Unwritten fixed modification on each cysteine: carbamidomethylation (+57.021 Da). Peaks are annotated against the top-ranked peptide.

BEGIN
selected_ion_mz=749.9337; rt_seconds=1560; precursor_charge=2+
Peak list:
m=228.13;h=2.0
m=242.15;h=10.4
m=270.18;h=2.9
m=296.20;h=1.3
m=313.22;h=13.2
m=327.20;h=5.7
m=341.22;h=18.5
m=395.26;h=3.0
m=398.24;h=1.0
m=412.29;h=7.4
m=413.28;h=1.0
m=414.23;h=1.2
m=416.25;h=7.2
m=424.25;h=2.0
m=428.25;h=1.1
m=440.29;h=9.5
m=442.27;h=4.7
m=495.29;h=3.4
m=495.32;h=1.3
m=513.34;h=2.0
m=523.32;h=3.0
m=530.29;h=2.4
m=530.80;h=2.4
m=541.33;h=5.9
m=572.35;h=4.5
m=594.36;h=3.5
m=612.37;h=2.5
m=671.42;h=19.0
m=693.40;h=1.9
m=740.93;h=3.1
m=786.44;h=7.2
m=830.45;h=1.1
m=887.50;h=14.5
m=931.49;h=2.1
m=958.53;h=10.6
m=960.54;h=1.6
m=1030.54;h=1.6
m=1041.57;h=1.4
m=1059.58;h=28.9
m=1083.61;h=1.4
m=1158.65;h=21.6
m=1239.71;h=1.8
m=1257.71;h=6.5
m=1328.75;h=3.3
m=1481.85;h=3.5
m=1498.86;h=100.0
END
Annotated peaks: 416.25: y4, 572.35: y5 +R, 671.42: y6 +V, 786.44: y7 +D, 887.50: y8 +T, 958.53: y9 +A, 1059.58: y10 +T, 530.29: y10²⁺, 1158.65: y11 +V, 1257.71: y12 +V, 1328.75: y13 +A, 693.40: y14²⁺ +G, 242.15: b3 +LGA, 341.22: b4 +V, 440.29: b5 +V, 541.33: b6 +T, 612.37: b7 +A, 1083.61: b11, 398.24: y4-H2O, 1041.57: y10-H2O, 1239.71: y12-H2O, 523.32: b6-H2O, 594.36: b7-H2O, 313.22: a4, 412.29: a5, 513.34: a6, 740.93: p-H2O²⁺, 1498.86: p, 228.13: GAV internal, 270.18: AVV internal, 327.20: GAVV internal, 530.80: y10²⁺ 13C
Matches:
* LGAVVTATDVRPATK 99%
Mods: none
Chemical formula: C65H115N19O21
Mass error: +0.9 ppm
Matched intensity: 92%
Bond coverage: 11 of 14
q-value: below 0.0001
Species: Caulobacter vibrioides
Measured neutral mass: 1497.853 Da

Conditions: The sample material stems from Caulobacter vibrioides NA1000. Sample conditions: strain: NA1000; material: whole cells. The digest was prepared with trypsin. Instrument = timsTOF Pro.